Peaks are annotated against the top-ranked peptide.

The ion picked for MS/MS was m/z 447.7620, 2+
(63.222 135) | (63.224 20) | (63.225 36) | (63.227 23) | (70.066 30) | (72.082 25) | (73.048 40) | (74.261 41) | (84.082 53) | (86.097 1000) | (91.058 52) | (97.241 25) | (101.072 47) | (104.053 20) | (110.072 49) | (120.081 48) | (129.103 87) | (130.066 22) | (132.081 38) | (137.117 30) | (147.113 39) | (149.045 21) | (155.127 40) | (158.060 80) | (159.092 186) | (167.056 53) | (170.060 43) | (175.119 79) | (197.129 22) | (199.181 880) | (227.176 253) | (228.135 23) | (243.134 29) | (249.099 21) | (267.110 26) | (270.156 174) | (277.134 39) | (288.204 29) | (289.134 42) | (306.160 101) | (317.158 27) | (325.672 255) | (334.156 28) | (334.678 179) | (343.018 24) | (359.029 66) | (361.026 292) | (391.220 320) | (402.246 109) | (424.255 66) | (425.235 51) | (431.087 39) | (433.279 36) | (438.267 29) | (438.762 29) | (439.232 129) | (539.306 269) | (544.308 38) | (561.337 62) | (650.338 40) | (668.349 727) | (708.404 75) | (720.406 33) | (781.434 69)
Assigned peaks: {"L/I immonium": 86.097, "a2": 199.181, "y5": 668.349, "y6++": 391.220, "y4": 539.306, "y5-H2O++": 325.672, "b2": 227.176, "y5++": 334.678, "y4++": 270.156, "y3": 402.246, "y1": 175.119, "y6": 781.434, "H immonium": 110.072, "y5-H2O": 650.338, "b6": 720.406, "precursor-H2O++": 438.762, "y2": 288.204, "internal IE": 243.134, "internal EH": 267.110, "internal NI": 228.135, "internal EH-H2O": 249.099}
Match: LIEHNIR
Estimated probability: 0.99
Modified residues: none; Theoretical neutral mass: 893.5083 Da; Error: +1.3 ppm; Matched intensity: 66%; Cleavages seen: 6 of 6; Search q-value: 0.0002; Measured neutral mass: 893.509 Da; Residues whose order the peaks leave open: none

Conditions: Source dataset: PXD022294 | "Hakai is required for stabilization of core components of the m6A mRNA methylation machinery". Sample organism: Drosophila melanogaster. Sample details: strain: S2R+; material: cells; silac mix: Hakai knockdown (heavy) vs lacZ control knockdown (light), forward. Proteins were cut into peptides with trypsin. Instrument: Q Exactive Plus; fragmentation: HCD.